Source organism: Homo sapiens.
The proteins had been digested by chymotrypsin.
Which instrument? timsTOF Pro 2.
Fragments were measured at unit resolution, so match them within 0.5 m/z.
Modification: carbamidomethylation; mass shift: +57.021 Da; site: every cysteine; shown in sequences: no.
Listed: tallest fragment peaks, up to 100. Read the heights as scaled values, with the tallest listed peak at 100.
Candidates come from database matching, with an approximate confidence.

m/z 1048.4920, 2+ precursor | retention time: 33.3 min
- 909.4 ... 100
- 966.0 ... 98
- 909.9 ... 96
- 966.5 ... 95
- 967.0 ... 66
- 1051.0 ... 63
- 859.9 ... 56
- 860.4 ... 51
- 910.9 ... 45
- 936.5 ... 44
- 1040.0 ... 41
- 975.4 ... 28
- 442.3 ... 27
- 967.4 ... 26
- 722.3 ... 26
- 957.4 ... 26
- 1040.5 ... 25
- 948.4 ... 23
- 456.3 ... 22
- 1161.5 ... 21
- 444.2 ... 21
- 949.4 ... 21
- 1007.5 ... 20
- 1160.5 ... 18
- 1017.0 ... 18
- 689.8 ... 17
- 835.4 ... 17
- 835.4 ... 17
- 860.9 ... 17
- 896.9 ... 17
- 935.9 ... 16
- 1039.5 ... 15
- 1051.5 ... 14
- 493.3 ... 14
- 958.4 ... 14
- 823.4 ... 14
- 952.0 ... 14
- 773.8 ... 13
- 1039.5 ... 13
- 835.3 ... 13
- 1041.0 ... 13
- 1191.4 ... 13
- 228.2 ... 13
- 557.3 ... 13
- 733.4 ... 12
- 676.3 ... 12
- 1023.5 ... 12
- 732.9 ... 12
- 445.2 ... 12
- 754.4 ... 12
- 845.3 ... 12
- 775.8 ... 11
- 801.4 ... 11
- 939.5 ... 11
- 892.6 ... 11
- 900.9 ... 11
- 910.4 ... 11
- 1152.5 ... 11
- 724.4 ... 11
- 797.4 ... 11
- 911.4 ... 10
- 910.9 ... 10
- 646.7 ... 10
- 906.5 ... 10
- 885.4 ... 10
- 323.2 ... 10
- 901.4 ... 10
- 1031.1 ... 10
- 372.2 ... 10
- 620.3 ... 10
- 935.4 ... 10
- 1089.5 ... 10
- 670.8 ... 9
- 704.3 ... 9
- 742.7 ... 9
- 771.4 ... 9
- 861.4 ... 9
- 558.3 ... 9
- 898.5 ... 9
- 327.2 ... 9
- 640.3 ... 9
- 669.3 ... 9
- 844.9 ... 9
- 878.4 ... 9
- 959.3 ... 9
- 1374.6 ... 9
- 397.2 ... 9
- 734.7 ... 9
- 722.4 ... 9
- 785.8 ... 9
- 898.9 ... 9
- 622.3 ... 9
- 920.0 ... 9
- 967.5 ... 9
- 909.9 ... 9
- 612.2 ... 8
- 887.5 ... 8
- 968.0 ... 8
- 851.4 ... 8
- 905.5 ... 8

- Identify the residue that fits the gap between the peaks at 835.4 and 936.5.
  The peaks are 101.1 apart, matching threonine (T) with residue mass 101.0.

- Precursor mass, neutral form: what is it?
  Applying (m/z − 1.00728) × 2 yields 2094.969 Da.

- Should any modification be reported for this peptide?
  Yes, the peptide carries oxidation on M5.

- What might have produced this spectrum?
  {"NIVEM(ox)KDENATLDGGDVLF": 0.99}

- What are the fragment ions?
  228.2,b2
327.2,b3
456.3,b4
493.3,y4
704.3,y7-H2O
722.3,y7
835.4,y8
859.9,b16++
885.4,y16++
909.4,b17++
936.5,y9
957.4,b8-H2O
966.0,b18++
975.4,b8
1007.5,y10
1039.5,prec-H2O++
1089.5,b9
1160.5,b10
1374.6,b12

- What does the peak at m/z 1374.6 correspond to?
  Peak at m/z 1374.6, assigned b12: the first 12 residues (NIVEMKDENATL), charge 1+.

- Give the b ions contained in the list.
  b2, b3, b4, b8, b9, b10, b12, b16, b17 and b18.

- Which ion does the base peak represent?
  m/z 909.4 = b17++; the first 17 residues (NIVEMKDENATLDGGDV), charge 2+.

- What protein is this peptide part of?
  N(G),N(G)-dimethylarginine dimethylaminohydrolase 1 (DDAH1, O94760), residues 115 to 133.